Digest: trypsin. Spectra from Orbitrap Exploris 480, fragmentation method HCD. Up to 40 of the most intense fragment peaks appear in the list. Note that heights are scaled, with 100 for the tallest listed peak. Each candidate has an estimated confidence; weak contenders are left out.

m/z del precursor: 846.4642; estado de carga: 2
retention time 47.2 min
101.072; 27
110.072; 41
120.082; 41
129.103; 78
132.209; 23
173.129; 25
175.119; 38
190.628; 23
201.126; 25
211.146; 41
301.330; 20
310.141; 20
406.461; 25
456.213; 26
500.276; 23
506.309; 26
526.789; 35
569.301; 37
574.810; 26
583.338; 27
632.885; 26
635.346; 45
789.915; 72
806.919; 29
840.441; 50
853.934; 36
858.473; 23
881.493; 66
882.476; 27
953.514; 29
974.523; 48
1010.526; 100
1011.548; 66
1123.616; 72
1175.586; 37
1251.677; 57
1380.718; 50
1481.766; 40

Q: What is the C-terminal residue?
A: Arginine, i.e. R.

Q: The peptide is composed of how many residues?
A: The peptide has 14 residues.

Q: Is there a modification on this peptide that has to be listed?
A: No.

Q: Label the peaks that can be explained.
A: 175.119 (y1), 506.309 (y4), 635.346 (y5), 881.493 (y7), 1010.526 (y8), 1123.616 (y9), 1251.677 (y10), 1380.718 (y11), 1481.766 (y12), 789.915 (y13^2+), 211.146 (b2), 569.301 (b5), 456.213 (int(PTEQ)), 101.072 (imm. Q), 120.082 (imm. F)

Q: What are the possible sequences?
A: LPTEQLEFVEAFIR, probability 99%